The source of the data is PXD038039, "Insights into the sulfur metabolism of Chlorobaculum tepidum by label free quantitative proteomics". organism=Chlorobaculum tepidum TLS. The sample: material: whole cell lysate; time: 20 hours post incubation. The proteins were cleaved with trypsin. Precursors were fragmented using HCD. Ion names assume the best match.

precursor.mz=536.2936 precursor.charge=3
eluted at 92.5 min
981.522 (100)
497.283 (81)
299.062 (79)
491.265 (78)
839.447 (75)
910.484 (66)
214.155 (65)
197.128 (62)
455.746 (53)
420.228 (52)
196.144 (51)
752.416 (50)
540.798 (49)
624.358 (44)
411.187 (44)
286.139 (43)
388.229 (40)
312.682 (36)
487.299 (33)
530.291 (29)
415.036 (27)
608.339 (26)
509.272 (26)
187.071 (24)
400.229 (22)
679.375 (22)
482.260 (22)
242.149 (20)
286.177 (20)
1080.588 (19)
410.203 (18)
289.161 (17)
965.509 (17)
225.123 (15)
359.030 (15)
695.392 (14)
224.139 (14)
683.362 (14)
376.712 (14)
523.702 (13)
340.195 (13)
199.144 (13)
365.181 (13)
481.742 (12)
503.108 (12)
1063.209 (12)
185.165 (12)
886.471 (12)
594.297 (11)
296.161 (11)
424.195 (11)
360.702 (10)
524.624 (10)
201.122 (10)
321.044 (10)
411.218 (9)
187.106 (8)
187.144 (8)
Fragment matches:
289.161  y2
388.229  y3
487.299  y4
624.358  y5
312.682  y5^2
695.392  y6
752.416  y7
376.712  y7^2
839.447  y8
420.228  y8^2
910.484  y9
455.746  y9^2
981.522  y10
491.265  y10^2
1080.588  y11
540.798  y11^2
683.362  y14^2
242.149  b2
411.218  y8-H2O^2
482.260  y10-H2O^2
224.139  b2-H2O
225.123  b2-NH3
296.161  b3-NH3
410.203  b4-H2O
411.187  b4-NH3
509.272  b5-H2O
608.339  b6-H2O
679.375  b7-H2O
965.509  b11-H2O
214.155  a2
530.291  p-H2O^3
187.071  int. AD
199.144  int. VV
286.139  int. ADV
Putative peptide: QIADVVAASGAHVVNR
Confidence in the match: firm, 99%
Other candidates: none close
Modifications: none
Share of listed intensity explained: 69%
Cleavages seen: 11 of 15
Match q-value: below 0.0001
Protein: 4-hydroxy-tetrahydrodipicolinate reductase (dapB, Q8KBD8)
Position in protein: 14-29
Species: Chlorobaculum tepidum
Neutral mass: 1605.859 Da
Stretches of unproven order: Q1-I2, A3-V5, N15-R16